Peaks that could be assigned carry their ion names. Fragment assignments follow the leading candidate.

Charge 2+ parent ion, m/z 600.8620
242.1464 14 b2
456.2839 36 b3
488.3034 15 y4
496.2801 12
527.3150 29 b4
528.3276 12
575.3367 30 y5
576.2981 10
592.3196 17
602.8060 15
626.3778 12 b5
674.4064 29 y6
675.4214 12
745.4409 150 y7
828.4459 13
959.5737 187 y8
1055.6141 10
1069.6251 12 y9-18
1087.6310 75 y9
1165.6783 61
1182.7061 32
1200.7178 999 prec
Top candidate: LQK(hib)AVSVIEK
Confidence: 90%
Observed mass: 1199.709 Da

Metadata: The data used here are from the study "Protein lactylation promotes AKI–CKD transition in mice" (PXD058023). In terms of species, the sample is from Mus musculus. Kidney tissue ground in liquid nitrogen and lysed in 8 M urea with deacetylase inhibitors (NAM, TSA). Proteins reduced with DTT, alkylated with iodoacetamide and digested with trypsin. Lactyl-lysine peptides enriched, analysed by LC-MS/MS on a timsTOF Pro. Conditions of this sample: material: kidney. Protein cleavage by trypsin. Measured on timsTOF Pro. Fragment m/z values are singly charged equivalents where a charge could be assigned, and as recorded otherwise.